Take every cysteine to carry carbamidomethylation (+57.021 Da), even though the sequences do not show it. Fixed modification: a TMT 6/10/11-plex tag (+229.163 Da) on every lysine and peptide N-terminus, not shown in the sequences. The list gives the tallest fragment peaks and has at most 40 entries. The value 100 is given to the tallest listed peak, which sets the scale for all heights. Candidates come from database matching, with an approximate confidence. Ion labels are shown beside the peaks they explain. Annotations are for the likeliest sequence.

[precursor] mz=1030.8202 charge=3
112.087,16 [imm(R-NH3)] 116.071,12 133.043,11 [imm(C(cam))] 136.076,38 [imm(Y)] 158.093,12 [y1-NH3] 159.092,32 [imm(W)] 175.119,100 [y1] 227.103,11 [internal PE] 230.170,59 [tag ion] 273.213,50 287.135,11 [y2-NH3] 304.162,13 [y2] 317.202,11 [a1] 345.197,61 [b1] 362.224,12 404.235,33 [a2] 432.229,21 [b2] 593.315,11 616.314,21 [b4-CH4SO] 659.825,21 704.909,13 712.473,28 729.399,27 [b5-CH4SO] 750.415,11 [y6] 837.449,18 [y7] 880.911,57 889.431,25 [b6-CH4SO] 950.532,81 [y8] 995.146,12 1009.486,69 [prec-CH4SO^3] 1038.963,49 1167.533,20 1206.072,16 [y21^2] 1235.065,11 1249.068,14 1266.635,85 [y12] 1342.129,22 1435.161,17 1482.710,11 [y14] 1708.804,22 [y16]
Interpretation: DSM(+15.99)TLCWSRPETDGGSDISGYIIER (0.90)
Molecular formula: C127[13C]4H205N34[15N]O47S2
Calculated monoisotopic mass: 3089.4273 Da
Precursor error: +3.7 ppm
Bonds covered: 11 of 24
Protein match: Titin (Ttn, A2ASS6)
Residues: 27786-27810
Neutral mass: 3089.439 Da

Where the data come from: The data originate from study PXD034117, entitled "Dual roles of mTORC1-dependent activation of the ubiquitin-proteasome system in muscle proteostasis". Source organism: Mus musculus. Proteomics of mouse muscle with chronic mTORC1 stimulation through muscle-specific Tsc1 deletion, with or without PKB/Akt stimulation, compared with controls. The study tests how mTORC1 drives ubiquitin-proteasome system stimulation and muscle atrophy. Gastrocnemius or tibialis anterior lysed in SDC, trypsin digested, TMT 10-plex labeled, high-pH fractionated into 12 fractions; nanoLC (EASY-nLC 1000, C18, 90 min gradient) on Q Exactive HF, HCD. The sample: material: skeletal muscle. Digest: trypsin. The spectra were recorded on Q Exactive HF.